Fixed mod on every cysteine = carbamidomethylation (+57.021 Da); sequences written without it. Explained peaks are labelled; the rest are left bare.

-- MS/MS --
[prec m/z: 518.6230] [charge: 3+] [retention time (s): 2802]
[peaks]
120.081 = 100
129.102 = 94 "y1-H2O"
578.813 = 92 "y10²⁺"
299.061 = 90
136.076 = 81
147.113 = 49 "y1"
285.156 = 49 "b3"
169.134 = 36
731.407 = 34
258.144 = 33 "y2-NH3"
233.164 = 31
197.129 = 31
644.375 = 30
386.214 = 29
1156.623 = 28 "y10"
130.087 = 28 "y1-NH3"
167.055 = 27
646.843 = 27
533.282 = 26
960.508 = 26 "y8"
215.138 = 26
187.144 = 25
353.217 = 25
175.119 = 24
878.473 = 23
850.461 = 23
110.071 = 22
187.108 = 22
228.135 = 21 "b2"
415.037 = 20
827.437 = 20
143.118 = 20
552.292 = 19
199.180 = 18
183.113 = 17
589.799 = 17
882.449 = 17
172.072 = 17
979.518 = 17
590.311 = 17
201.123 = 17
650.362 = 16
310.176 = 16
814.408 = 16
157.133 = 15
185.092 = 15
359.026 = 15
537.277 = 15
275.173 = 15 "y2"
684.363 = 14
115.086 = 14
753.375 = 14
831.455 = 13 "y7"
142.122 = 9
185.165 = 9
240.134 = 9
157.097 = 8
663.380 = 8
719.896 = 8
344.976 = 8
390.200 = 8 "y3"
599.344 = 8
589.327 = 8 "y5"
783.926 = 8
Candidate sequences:
1) INGIPVEELAKDQK	99%
Modifications: none
Elemental formula: C68H116N18O23
Intensity explained: 28%
Cleavages seen: 9 of 13
Residues whose order the peaks leave open: I1-N2, P5-V6, E8-L9, A10-K11
Probable second peptide in the scan: LTFDTTFSPNTGKK (3+, m/z 519.60): 215.138 -> b2, 644.375 -> y6, 731.407 -> y7, 878.473 -> y8, 979.518 -> y9

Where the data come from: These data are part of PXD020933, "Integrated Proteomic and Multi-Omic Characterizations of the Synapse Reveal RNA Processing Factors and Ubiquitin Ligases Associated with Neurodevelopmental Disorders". The study covers Homo sapiens and Mus musculus. Cleavage enzyme: trypsin. Spectra from Q Exactive, fragmentation method HCD.